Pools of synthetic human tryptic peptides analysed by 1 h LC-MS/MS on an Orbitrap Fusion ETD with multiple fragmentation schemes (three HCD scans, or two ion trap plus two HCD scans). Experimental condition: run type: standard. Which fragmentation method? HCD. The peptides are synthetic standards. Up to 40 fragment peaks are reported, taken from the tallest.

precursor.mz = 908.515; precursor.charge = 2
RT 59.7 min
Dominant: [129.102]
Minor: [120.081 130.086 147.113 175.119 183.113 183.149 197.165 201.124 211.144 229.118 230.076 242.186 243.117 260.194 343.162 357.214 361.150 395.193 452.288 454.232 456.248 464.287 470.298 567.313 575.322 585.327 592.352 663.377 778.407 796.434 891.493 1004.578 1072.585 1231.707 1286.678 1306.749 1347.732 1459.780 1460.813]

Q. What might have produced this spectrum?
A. DLKLDNLLLDAQGFLK (confident, 99%)

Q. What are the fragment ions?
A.
ion	m/z
immonium F	120.081
y(1)-H2O	129.102
y(1)-NH3	130.086
y(1)	147.113
a(2)	201.124
b(2)	229.118
internal DN	230.076
y(2)-H2O	242.186
y(2)	260.194
internal LDN	343.162
b(3)	357.214
b(4)-H2O	452.288
internal LDNL	456.248
y(4)	464.287
b(4)	470.298
b(5)-H2O	567.313
y(5)-NH3	575.322
b(5)	585.327
y(5)	592.352
y(6)	663.377
y(7)	778.407
y(8)	891.493
y(9)	1004.578
y(11)	1231.707

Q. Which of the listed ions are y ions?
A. y1, y2, y4, y5, y6, y7, y8, y9 and y11.

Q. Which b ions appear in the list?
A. b2, b3, b4 and b5.